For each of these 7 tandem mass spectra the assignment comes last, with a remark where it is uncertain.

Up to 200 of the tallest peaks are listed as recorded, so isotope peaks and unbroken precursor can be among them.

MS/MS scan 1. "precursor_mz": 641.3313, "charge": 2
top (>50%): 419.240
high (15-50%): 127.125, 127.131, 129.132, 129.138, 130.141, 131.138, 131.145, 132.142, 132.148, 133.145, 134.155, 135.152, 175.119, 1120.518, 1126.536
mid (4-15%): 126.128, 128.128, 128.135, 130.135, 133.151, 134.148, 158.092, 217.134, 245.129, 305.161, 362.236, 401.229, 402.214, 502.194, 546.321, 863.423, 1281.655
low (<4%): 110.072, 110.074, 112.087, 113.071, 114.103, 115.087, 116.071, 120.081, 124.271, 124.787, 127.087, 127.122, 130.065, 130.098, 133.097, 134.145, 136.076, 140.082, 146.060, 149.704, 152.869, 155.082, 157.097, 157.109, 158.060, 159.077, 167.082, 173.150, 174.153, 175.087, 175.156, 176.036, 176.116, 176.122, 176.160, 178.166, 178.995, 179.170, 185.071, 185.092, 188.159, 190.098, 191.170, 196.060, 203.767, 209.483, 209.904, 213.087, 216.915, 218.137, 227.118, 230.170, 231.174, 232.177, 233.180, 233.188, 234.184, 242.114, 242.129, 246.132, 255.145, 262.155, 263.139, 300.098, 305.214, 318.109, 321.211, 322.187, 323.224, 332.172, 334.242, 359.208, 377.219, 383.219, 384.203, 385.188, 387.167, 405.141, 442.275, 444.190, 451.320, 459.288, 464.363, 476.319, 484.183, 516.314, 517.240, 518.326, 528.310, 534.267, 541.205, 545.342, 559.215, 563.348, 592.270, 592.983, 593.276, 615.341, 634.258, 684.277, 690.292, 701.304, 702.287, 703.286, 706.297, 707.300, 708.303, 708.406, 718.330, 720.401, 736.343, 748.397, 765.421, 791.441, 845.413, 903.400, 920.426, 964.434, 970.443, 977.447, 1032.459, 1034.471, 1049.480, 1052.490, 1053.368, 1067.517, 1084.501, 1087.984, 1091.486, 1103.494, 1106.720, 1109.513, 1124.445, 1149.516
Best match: (tmtpro)-GPSW(ox)DPFR
Posterior probability: 75%
Close rivals: none of these - 25%
Assigned peaks: 112.09 [imm(R-17)]; 120.08 [imm(F)]; 126.13 [reporter ion]; 127.12 [reporter ion]; 127.13 [reporter ion]; 127.13 [reporter ion]; 128.13 [reporter ion]; 128.14 [reporter ion]; 129.13 [reporter ion]; 129.14 [reporter ion]; 130.14 [reporter ion]; 130.14 [reporter ion]; 131.14 [reporter ion]; 131.15 [reporter ion]; 132.14 [reporter ion]; 132.15 [reporter ion]; 133.15 [reporter ion]; 133.15 [reporter ion]; 134.15 [reporter ion]; 134.15 [reporter ion]; 134.16 [reporter ion]; 135.15 [reporter ion]; 157.10 [int(PS-28)]; 157.11 [y1-18]; 158.09 [y1-17]; 167.08 [int(PS-18)]; 175.12 [y1]; 185.09 [int(PS)]; 213.09 [int(DP)]; 217.13 [int(PF-28)]; 218.14 [int(PF-28)+i]; 245.13 [int(PF)]; 246.13 [int(PF)+i]; 305.16 [y2-17]; 305.21 [tag ion]; 318.11 [int(W(ox)D)]; 322.19 [y2]; 334.24 [a1]; 362.24 [b1]; 387.17 [int(PSW(ox))]; 401.23 [y3-18]; 402.21 [y3-17]; 405.14 [int(SW(ox)D)]; 419.24 [y3]; 459.29 [b2]; 502.19 [int(PSW(ox)D)]; 517.24 [y4-17]; 518.33 [a3]; 528.31 [b3-18]; 534.27 [y4]; 546.32 [b3]; 718.33 [y5-18]; 720.40 [a4]; 736.34 [y5]; 748.40 [b4]; 845.41 [b5-18]; 863.42 [b5]; 903.40 [y7-17]; 920.43 [y7]; 1281.66 [prec]

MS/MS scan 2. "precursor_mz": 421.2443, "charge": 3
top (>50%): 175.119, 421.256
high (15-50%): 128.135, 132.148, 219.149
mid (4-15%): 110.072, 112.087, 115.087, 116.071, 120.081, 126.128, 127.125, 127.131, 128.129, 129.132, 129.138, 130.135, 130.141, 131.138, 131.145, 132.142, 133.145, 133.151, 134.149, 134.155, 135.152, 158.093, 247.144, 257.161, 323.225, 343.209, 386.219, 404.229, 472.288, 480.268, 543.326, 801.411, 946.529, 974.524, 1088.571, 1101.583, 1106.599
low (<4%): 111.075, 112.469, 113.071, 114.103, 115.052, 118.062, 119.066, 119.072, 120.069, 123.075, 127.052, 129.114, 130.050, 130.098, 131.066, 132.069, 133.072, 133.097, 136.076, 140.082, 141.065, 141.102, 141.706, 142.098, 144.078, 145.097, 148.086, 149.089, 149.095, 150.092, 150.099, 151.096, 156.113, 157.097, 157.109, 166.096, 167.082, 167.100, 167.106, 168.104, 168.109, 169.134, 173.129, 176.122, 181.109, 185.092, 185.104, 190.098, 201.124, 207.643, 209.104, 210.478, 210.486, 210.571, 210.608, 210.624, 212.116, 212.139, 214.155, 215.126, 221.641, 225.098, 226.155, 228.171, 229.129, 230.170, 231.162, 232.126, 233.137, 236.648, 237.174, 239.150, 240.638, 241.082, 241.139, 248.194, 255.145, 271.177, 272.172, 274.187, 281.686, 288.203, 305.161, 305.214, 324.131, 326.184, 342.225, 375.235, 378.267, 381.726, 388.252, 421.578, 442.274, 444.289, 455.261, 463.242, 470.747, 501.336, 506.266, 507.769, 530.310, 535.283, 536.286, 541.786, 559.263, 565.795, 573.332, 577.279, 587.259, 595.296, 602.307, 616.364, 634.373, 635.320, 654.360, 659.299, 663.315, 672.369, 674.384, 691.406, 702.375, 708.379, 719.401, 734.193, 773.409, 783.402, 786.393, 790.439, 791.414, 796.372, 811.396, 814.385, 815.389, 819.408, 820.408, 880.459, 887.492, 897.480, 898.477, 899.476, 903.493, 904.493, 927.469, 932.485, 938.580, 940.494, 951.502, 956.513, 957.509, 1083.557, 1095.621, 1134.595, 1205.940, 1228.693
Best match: (tmtpro)-REEAPSLR
Posterior probability: 99%
Close rivals: none
Error: -0.0 ppm; Order not fixed by the main ion series: none
Assigned peaks: 112.09 [imm(R-17)]; 126.13 [reporter ion]; 127.13 [reporter ion]; 127.13 [reporter ion]; 128.13 [reporter ion]; 128.14 [reporter ion]; 129.11 [imm(R)]; 129.13 [reporter ion]; 129.14 [reporter ion]; 130.14 [reporter ion]; 130.14 [reporter ion]; 131.14 [reporter ion]; 131.15 [reporter ion]; 132.14 [reporter ion]; 132.15 [reporter ion]; 133.15 [reporter ion]; 133.15 [reporter ion]; 134.15 [reporter ion]; 134.16 [reporter ion]; 135.15 [reporter ion]; 157.11 [y1-18]; 158.09 [y1-17]; 175.12 [y1]; 176.12 [y1+i]; 231.16 [b1^2]; 236.65 [y4^2]; 271.18 [y2-17]; 288.20 [y2]; 305.21 [tag ion]; 375.24 [y3]; 455.26 [y4-17]; 472.29 [y4]; 543.33 [y5]; 573.33 [b2-17]; 654.36 [y6-18]; 672.37 [y6]; 691.41 [a3]; 702.38 [b3-17]; 719.40 [b3]; 773.41 [b4-17]; 783.40 [y7-18]; 790.44 [b4]; 801.41 [y7]; 887.49 [b5]; 946.53 [a6]; 956.51 [b6-18]; 957.51 [b6-18+i]; 974.52 [b6]

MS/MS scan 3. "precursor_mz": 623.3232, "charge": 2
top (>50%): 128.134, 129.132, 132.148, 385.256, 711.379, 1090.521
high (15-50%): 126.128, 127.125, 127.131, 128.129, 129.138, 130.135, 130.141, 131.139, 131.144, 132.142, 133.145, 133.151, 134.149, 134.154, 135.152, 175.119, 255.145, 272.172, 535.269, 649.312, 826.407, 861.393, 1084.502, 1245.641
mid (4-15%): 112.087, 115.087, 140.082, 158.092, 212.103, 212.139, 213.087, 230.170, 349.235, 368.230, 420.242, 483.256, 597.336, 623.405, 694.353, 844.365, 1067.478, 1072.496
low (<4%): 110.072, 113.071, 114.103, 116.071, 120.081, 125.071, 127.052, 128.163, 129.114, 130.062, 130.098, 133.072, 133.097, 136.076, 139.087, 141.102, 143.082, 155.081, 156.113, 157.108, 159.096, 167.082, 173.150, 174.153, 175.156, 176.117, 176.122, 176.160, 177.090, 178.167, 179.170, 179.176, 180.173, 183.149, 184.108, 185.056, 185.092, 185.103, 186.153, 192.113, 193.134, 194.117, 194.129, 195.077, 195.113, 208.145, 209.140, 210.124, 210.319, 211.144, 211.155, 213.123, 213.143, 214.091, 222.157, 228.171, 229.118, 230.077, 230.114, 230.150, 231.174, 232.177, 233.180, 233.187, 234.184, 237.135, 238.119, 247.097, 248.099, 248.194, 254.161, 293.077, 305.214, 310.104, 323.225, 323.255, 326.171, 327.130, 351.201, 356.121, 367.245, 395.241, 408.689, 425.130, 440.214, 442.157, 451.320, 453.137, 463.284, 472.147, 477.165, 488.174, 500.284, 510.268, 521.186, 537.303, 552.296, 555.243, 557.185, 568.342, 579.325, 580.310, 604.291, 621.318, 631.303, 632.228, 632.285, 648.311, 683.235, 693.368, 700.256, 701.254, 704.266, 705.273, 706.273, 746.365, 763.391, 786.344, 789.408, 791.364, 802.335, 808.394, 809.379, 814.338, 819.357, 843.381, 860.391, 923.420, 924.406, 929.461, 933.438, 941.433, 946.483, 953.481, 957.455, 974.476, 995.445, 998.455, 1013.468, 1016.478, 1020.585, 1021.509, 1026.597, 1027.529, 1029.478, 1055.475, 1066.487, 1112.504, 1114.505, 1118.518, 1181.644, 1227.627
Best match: (tmtpro)-DDNPN(deam)LPR
Posterior probability: 99%
Close rivals: none
Error: -0.3 ppm; Order not fixed by the main ion series: none
Assigned peaks: 112.09 [imm(R-17)]; 126.13 [reporter ion]; 127.13 [reporter ion]; 127.13 [reporter ion]; 128.13 [reporter ion]; 128.13 [reporter ion]; 129.11 [imm(R)]; 129.13 [reporter ion]; 129.14 [reporter ion]; 130.14 [reporter ion]; 130.14 [reporter ion]; 131.14 [reporter ion]; 131.14 [reporter ion]; 132.14 [reporter ion]; 132.15 [reporter ion]; 133.15 [reporter ion]; 133.15 [reporter ion]; 134.15 [reporter ion]; 134.15 [reporter ion]; 135.15 [reporter ion]; 157.11 [y1-18]; 158.09 [y1-17]; 159.10 [y1-17+i]; 175.12 [y1]; 176.12 [y1+i]; 183.15 [int(LP-28)]; 184.11 [int(NP-28)]; 185.09 [int(PN(deam)-28)]; 211.14 [int(LP)]; 212.10 [int(NP)]; 213.09 [int(PN(deam))]; 214.09 [int(PN(deam))+i]; 229.12 [int(N(deam)L)]; 230.08 [int(DN)]; 254.16 [y2-18]; 255.15 [y2-17]; 272.17 [y2]; 305.21 [tag ion]; 326.17 [int(PN(deam)L)]; 327.13 [int(DNP)]; 367.25 [y3-18]; 368.23 [y3-17]; 385.26 [y3]; 420.24 [b1]; 440.21 [int(NPN(deam)L)]; 442.16 [int(DNPN(deam))]; 483.26 [y4-17]; 500.28 [y4]; 535.27 [b2]; 580.31 [y5-17]; 597.34 [y5]; 621.32 [a3]; 631.30 [b3-18]; 632.29 [b3-17]; 649.31 [b3]; 694.35 [y6-17]; 711.38 [y6]; 746.37 [b4]; 808.39 [y7-18]; 809.38 [y7-17]; 826.41 [y7]; 843.38 [b5-18]; 844.37 [b5-17]; 861.39 [b5]; 946.48 [a6]; 957.46 [b6-17]; 974.48 [b6]; 1245.64 [prec]

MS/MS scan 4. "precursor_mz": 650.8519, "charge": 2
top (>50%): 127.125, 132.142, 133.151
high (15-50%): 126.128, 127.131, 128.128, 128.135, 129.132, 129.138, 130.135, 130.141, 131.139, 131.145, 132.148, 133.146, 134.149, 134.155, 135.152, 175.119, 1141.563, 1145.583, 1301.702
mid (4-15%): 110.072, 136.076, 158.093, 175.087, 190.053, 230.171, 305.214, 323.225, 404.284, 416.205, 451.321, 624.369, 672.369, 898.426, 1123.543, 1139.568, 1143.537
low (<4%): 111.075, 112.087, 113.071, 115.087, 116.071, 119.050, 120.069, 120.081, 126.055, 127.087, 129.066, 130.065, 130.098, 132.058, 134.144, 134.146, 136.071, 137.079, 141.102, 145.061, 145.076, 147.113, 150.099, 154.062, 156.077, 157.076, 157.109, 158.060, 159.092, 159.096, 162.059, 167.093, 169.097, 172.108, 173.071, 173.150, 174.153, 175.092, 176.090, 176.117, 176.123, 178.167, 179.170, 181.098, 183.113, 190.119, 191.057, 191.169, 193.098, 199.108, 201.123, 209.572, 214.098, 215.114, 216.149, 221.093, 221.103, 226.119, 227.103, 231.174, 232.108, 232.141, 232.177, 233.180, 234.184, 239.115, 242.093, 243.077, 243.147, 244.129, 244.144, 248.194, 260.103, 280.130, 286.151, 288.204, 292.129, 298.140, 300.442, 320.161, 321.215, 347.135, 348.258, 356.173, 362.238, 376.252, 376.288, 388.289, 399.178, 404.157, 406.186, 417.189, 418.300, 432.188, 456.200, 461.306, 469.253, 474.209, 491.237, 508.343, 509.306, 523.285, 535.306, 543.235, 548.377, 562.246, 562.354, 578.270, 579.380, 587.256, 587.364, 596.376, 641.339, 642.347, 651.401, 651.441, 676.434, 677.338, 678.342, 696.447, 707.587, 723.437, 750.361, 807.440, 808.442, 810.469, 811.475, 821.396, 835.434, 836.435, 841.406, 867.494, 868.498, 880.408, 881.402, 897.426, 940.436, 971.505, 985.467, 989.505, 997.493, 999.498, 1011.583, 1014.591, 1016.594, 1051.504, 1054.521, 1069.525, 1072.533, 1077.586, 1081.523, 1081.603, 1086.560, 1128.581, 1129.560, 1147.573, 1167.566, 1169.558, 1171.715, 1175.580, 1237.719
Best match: (tmtpro)-VGYVSGW(ox)GR
Posterior probability: 90%
Close rivals: none
Error: -0.3 ppm; Order not fixed by the main ion series: none
Assigned peaks: 112.09 [imm(R-17)]; 126.13 [reporter ion]; 127.13 [reporter ion]; 127.13 [reporter ion]; 128.13 [reporter ion]; 128.14 [reporter ion]; 129.13 [reporter ion]; 129.14 [reporter ion]; 130.14 [reporter ion]; 130.14 [reporter ion]; 131.14 [reporter ion]; 131.15 [reporter ion]; 132.14 [reporter ion]; 132.15 [reporter ion]; 133.15 [reporter ion]; 133.15 [reporter ion]; 134.14 [reporter ion]; 134.15 [reporter ion]; 134.15 [reporter ion]; 134.16 [reporter ion]; 135.15 [reporter ion]; 136.08 [imm(Y)]; 137.08 [imm(Y)+i]; 157.11 [y1-18]; 158.09 [y1-17]; 159.09 [imm(W)]; 159.10 [y1-17+i]; 175.12 [y1]; 176.12 [y1+i]; 215.11 [y2-17]; 232.14 [y2]; 305.21 [tag ion]; 376.29 [a1]; 404.28 [b1]; 416.21 [y3-18]; 417.19 [y3-17]; 461.31 [b2]; 474.21 [y4-17]; 491.24 [y4]; 578.27 [y5]; 596.38 [a3]; 624.37 [b3]; 677.34 [y6]; 723.44 [b4]; 810.47 [b5]; 867.49 [b6]; 897.43 [y8]

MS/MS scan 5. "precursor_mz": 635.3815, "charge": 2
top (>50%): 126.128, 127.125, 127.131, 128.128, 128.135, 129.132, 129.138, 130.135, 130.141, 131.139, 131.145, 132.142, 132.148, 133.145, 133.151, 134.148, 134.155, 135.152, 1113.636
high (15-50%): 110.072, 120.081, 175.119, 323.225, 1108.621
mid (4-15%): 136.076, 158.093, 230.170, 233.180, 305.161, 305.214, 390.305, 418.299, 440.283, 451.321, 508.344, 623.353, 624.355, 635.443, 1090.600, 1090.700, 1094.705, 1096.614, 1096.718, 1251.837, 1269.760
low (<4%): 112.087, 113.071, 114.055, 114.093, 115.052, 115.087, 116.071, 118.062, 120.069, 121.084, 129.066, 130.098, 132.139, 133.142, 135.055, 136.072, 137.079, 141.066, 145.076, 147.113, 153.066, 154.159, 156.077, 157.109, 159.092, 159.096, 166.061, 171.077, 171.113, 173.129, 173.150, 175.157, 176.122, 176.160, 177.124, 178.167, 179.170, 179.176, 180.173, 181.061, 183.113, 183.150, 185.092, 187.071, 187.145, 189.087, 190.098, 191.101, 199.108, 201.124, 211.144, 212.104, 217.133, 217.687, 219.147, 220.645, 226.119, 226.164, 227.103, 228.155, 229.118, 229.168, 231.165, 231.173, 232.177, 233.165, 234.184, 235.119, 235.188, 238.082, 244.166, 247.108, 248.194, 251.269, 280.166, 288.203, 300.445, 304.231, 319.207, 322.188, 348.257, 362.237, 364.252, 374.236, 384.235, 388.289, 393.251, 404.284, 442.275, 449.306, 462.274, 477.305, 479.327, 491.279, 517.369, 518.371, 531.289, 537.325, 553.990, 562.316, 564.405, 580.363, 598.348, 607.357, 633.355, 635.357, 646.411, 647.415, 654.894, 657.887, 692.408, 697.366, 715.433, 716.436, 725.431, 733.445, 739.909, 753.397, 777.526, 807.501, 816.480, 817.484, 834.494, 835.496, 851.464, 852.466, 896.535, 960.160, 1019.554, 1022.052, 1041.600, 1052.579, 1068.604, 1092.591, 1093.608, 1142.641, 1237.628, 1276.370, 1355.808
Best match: (tmtpro)-IVESTLFR at M+1
Posterior probability: 99%
Close rivals: none
Order not fixed by the main ion series: none
Assigned peaks: 112.09 [imm(R-17)]; 120.08 [imm(F)]; 121.08 [imm(F)+i]; 126.13 [reporter ion]; 127.13 [reporter ion]; 127.13 [reporter ion]; 128.13 [reporter ion]; 128.14 [reporter ion]; 129.13 [reporter ion]; 129.14 [reporter ion]; 130.14 [reporter ion]; 130.14 [reporter ion]; 131.14 [reporter ion]; 131.15 [reporter ion]; 132.14 [reporter ion]; 132.14 [reporter ion]; 132.15 [reporter ion]; 133.14 [reporter ion]; 133.15 [reporter ion]; 133.15 [reporter ion]; 134.15 [reporter ion]; 134.16 [reporter ion]; 135.15 [reporter ion]; 157.11 [y1-18]; 158.09 [y1-17]; 159.10 [y1-17+i]; 175.12 [y1]; 176.12 [y1+i]; 305.16 [y2-17]; 305.21 [tag ion]; 322.19 [y2]; 390.31 [a1]; 418.30 [b1]; 517.37 [b2]; 518.37 [b2+i]; 623.35 [y5]; 624.36 [y5+i]; 646.41 [b3]; 647.42 [b3+i]; 715.43 [b4-18]; 716.44 [b4-18+i]; 733.45 [b4]; 816.48 [b5-18]; 817.48 [b5-18+i]; 834.49 [b5]; 835.50 [b5+i]; 851.46 [y7]; 852.47 [y7+i]

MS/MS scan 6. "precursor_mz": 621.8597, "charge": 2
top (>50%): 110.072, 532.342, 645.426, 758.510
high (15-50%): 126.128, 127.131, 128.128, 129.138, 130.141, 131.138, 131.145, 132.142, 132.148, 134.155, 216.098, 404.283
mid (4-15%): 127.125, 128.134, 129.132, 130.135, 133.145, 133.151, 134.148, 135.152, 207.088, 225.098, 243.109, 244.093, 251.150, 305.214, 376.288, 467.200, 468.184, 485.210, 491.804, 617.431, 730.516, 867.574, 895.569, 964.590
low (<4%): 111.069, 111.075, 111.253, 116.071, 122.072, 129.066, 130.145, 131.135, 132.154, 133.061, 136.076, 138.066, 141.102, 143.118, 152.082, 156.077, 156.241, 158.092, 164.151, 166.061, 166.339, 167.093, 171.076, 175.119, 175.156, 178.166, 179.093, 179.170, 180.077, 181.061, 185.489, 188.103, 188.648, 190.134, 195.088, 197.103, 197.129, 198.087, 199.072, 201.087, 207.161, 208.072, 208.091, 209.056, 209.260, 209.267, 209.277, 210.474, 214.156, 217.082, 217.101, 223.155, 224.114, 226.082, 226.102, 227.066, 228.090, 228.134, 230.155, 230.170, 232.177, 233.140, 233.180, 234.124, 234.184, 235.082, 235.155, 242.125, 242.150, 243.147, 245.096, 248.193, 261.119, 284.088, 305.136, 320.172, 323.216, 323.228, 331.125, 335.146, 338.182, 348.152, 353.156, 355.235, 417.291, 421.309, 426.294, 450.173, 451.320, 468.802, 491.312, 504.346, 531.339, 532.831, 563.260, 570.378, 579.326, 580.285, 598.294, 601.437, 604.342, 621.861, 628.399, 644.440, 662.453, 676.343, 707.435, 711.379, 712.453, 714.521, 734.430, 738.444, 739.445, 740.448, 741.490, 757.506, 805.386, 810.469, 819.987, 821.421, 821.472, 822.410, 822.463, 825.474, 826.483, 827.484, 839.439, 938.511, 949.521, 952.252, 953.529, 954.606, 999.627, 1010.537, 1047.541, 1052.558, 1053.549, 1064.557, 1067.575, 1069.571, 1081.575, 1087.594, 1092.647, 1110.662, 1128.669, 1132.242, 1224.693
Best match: (tmtpro)-VQLLHSQN
Posterior probability: 99%
Close rivals: none
Error: -0.3 ppm; Order not fixed by the main ion series: none
Assigned peaks: 110.07 [imm(H)]; 111.08 [imm(H)+i]; 126.13 [reporter ion]; 127.13 [reporter ion]; 127.13 [reporter ion]; 128.13 [reporter ion]; 128.13 [reporter ion]; 129.13 [reporter ion]; 129.14 [reporter ion]; 130.14 [reporter ion]; 130.14 [reporter ion]; 130.15 [reporter ion]; 131.14 [reporter ion]; 131.14 [reporter ion]; 131.15 [reporter ion]; 132.14 [reporter ion]; 132.15 [reporter ion]; 132.15 [reporter ion]; 133.15 [reporter ion]; 133.15 [reporter ion]; 134.15 [reporter ion]; 134.16 [reporter ion]; 135.15 [reporter ion]; 188.10 [int(SQ-28)]; 197.10 [int(HS-28)]; 198.09 [int(SQ-18)]; 207.09 [int(HS-18)]; 208.09 [int(HS-18)+i]; 214.16 [int(QL-28)]; 216.10 [int(SQ)]; 217.10 [int(SQ)+i]; 223.16 [int(LH-28)]; 225.10 [int(HS)]; 226.10 [int(HS)+i]; 242.15 [int(QL)]; 243.11 [y4^2]; 244.09 [y2-17]; 245.10 [y2-17+i]; 251.15 [int(LH)]; 261.12 [y2]; 305.21 [tag ion]; 320.17 [int(LHS-18)]; 331.13 [y3-17]; 335.15 [int(HSQ-18)]; 338.18 [int(LHS)]; 348.15 [y3]; 353.16 [int(HSQ)]; 355.24 [int(QLL)]; 376.29 [a1]; 404.28 [b1]; 467.20 [y4-18]; 468.18 [y4-17]; 485.21 [y4]; 491.80 [b6^2]; 504.35 [a2]; 532.34 [b2]; 580.29 [y5-18]; 598.29 [y5]; 617.43 [a3]; 621.86 [prec^2]; 628.40 [b3-17]; 645.43 [b3]; 711.38 [y6]; 730.52 [a4]; 741.49 [b4-17]; 758.51 [b4]; 821.42 [y7-18]; 822.41 [y7-17]; 839.44 [y7]; 867.57 [a5]; 895.57 [b5]; 964.59 [b6-18]; 1092.65 [b7-18]; 1110.66 [b7]

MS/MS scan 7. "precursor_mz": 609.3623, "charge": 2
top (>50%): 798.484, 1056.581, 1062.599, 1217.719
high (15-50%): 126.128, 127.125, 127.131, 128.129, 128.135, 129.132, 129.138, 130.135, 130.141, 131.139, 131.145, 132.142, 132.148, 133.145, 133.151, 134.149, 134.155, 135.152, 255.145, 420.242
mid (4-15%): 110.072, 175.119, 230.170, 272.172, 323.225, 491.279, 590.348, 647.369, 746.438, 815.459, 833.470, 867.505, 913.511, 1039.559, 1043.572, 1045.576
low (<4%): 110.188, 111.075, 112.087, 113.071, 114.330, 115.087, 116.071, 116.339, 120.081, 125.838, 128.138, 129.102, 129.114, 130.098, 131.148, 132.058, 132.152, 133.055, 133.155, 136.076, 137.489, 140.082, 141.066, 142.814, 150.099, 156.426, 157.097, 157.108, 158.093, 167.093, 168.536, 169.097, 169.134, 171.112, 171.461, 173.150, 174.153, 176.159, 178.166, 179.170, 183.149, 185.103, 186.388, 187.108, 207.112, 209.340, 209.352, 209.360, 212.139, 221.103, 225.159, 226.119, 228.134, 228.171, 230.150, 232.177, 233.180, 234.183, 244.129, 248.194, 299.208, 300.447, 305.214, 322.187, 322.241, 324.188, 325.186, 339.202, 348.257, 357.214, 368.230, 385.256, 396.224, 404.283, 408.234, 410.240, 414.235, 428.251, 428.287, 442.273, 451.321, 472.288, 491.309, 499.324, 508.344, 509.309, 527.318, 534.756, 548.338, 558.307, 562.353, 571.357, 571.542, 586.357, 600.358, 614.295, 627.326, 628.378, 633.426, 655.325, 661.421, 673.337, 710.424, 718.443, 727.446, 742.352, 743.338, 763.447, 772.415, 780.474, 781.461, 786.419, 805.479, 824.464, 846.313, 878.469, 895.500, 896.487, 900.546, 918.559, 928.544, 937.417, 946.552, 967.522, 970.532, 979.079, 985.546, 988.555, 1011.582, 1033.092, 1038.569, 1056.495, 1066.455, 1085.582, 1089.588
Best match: (tmtpro)-N(deam)AVGVSLPR
Posterior probability: 99%
Close rivals: none
Error: +0.0 ppm; Order not fixed by the main ion series: none
Assigned peaks: 112.09 [imm(R-17)]; 126.13 [reporter ion]; 127.13 [reporter ion]; 127.13 [reporter ion]; 128.13 [reporter ion]; 128.14 [reporter ion]; 128.14 [reporter ion]; 129.10 [int(VG-28)]; 129.11 [imm(R)]; 129.13 [reporter ion]; 129.14 [reporter ion]; 130.14 [reporter ion]; 130.14 [reporter ion]; 131.14 [reporter ion]; 131.15 [reporter ion]; 131.15 [reporter ion]; 132.14 [reporter ion]; 132.15 [reporter ion]; 132.15 [reporter ion]; 133.15 [reporter ion]; 133.15 [reporter ion]; 133.16 [reporter ion]; 134.15 [reporter ion]; 134.16 [reporter ion]; 135.15 [reporter ion]; 157.10 [int(VG)]; 157.11 [y1-18]; 158.09 [y1-17]; 169.10 [int(VS-18)]; 171.11 [int(AV)]; 175.12 [y1]; 187.11 [int(VS)]; 226.12 [int(GVS-18)]; 228.13 [y4-17^2]; 244.13 [int(GVS)]; 255.15 [y2-17]; 272.17 [y2]; 305.21 [tag ion]; 357.21 [int(GVSL)]; 368.23 [y3-17]; 385.26 [y3]; 420.24 [b1]; 472.29 [y4]; 491.28 [b2]; 562.35 [a3]; 571.36 [y5]; 590.35 [b3]; 600.36 [prec-18^2]; 628.38 [y6]; 647.37 [b4]; 710.42 [y7-17]; 718.44 [a5]; 727.45 [y7]; 746.44 [b5]; 780.47 [y8-18]; 781.46 [y8-17]; 798.48 [y8]; 805.48 [a6]; 815.46 [b6-18]; 833.47 [b6]; 918.56 [a7]; 928.54 [b7-18]; 946.55 [b7]; 1217.72 [prec]

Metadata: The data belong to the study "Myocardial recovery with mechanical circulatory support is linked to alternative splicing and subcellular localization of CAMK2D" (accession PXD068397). The sample was sourced from Homo sapiens. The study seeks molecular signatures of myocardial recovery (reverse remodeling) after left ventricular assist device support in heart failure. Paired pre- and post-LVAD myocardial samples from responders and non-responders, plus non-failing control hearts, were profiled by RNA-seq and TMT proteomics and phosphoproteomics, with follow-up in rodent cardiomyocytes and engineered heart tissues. Heart tissue reduced/alkylated (TCEP, chloroacetamide), SP3 Lys-C/trypsin digestion, TiO2 then Fe-NTA phosphopeptide enrichment, TMTpro labelling, high-pH reversed-phase fractionation into 12 fractions, nanoLC C18 on Q Exactive HF-X, DDA top15 HCD. Protease for the digest: trypsin. The mass spectrometer was Q Exactive HF-X. The peak lists were processed by MaxQuant, which moves fragments of known charge to their 1+ m/z.